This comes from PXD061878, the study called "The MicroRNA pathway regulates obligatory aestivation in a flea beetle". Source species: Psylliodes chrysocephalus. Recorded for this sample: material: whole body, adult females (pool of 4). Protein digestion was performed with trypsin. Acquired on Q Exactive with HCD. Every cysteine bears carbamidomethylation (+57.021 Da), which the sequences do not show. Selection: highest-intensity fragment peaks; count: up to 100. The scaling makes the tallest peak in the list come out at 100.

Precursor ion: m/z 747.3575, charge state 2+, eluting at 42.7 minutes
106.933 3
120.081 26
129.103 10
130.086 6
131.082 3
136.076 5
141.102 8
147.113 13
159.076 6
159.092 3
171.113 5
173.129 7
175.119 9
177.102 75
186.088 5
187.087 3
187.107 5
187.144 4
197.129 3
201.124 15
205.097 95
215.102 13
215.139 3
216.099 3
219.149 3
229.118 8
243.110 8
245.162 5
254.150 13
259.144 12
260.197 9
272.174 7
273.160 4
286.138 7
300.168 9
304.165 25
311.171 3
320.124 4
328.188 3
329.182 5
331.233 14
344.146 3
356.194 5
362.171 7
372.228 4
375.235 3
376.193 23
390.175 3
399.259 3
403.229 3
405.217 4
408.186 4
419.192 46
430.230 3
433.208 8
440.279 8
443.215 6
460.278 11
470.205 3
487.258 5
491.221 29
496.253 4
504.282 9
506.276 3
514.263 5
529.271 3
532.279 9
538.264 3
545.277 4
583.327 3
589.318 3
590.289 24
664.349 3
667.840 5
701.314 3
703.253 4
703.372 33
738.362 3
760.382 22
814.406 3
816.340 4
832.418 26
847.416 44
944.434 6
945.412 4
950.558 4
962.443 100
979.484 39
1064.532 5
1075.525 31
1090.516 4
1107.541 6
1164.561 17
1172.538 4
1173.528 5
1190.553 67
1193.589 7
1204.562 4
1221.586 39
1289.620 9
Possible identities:
  GFVDIDSGNEEALK [high, 99%]
Modified residues: none | Chemical formula: C64H100N16O25 | Calculated mass: 1492.7046 Da | Source protein: Cathepsin L (PSYICH_LOCUS10168, A0A9P0D0D5) | Protein positions: 230-243 | Taxon: Psylliodes chrysocephalus | Observed mass: 1492.700 Da | Order not fixed by the main ion series: G1-F2, G8-N9
Peak labels: y1 147.113; y2 260.197; y3 331.233; y4 460.278; y5 589.318; y7 760.382; y8 847.416; y9 962.443; y10 1075.525; y10(2+) 538.264; y11 1190.553; y12 1289.620; b2 205.097; b3 304.165; b4 419.192; b5 532.279; y1-H2O 129.103; y1-NH3 130.086; y9-H2O 944.434; y9-NH3 945.412; y11-H2O 1172.538; y11-NH3 1173.528; b2-H2O 187.087; b5-H2O 514.263; a2 177.102; a5 504.282; int(VD-CO) 187.107; int(DI-CO) 201.124; int(VD) 215.102; int(DI) 229.118; int(VDI) 328.188; int(DID) 344.146; int(FVD) 362.171; int(VDID) 443.215; immonium F 120.081
Further peaks fit a co-eluting peptide: ASIGGQFELVDSNR (2+), giving b2 159.076; y1 175.119; b4 329.182; y3 376.193; y4 491.221; y5 590.289; y6 703.372; y7 832.418; y8 979.484; y9 1107.541; y10 1164.561; y11 1221.586